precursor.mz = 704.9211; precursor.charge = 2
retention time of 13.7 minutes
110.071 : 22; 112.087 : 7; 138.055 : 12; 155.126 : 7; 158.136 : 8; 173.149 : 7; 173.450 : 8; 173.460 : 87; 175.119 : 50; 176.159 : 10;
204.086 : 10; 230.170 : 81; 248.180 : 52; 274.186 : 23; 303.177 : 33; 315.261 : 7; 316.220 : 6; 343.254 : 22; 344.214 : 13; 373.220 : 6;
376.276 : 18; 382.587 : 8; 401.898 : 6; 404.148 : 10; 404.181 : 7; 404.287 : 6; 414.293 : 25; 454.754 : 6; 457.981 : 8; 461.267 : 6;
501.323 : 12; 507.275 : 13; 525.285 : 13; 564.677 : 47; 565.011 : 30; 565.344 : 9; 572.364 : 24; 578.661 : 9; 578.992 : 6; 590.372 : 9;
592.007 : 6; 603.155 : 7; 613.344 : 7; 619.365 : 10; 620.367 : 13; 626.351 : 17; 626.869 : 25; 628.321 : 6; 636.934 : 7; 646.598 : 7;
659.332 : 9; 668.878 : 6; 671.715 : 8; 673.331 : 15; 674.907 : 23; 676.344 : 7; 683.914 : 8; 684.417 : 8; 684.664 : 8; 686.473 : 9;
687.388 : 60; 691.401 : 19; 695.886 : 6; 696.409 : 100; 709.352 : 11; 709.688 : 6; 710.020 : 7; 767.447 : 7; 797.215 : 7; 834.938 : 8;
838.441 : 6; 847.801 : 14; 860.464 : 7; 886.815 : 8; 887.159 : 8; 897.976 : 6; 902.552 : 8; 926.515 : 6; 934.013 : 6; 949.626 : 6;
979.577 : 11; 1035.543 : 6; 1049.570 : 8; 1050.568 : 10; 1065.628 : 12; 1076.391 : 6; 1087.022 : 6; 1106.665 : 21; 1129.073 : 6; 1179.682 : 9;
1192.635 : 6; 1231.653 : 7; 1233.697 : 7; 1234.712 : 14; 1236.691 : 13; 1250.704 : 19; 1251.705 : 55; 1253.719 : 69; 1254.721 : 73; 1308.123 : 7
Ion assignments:
112.087  R-NH3 immonium
175.119  y1
230.170  cleaved tag
303.177  y2
316.220  a1
344.214  b1
507.275  b2
620.367  b3
696.409  precursor-NH3(2+)
902.552  y5
1065.628  y6
1106.665  b5
1234.712  b6
Plausible peptides:
  (+229.16)-NYIK(+229.16)EQR (85%)
  something unlisted (15%)
Chemical formula: C57[13C]8H107N15[15N]2O17 | Explained intensity: 23% | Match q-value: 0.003 | From protein: Fibrous sheath-interacting protein 2 (FSIP2, Q5CZC0) | Position in protein: 154-160 | Taxon: Homo sapiens | Measured neutral mass: 1407.828 Da | Order not fixed by the main ion series: K4-E5

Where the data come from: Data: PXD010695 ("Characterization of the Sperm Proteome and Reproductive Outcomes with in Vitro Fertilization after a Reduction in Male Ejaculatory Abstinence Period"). Sample: Homo sapiens. Conditions of this sample: material: sperm from semen; clinical group: normal. Proteolysis: trypsin. Acquisition details: instrument Orbitrap Fusion, fragmentation HCD.